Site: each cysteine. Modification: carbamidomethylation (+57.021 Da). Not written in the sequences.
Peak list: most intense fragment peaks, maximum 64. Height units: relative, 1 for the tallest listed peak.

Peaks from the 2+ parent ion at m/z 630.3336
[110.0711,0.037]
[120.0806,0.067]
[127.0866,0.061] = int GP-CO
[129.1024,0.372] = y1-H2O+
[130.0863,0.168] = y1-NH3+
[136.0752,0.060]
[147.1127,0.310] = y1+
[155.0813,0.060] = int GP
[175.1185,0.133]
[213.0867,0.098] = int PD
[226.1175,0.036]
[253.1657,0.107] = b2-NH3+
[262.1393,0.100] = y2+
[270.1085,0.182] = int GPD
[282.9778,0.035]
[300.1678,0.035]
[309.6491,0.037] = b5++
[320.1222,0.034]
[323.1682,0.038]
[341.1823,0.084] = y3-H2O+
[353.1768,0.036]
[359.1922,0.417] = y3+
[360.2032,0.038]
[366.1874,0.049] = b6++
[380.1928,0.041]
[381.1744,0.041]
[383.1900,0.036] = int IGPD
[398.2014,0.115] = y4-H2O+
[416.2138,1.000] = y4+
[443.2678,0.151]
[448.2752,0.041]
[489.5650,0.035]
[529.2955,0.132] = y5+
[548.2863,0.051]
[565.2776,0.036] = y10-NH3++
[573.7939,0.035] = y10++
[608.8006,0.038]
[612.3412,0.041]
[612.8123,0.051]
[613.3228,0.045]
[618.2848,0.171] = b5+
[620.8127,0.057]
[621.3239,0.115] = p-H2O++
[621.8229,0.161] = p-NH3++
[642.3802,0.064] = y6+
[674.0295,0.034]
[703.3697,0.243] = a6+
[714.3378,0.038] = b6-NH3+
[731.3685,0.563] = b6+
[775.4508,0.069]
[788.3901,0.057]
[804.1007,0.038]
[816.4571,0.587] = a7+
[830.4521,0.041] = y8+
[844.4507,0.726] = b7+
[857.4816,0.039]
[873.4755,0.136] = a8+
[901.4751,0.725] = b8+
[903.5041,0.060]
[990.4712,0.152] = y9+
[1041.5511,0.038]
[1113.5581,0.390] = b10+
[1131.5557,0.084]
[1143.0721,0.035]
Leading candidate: LRCGMLIGPDK (prob. 99%)
PTMs: only the fixed ones | Theoretical neutral mass: 1258.6526 Da | Precursor mass error: +0.0 ppm | Observed mass: 1258.653 Da

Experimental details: Fragmentation mode: HCD. Origin: chemical peptide synthesis.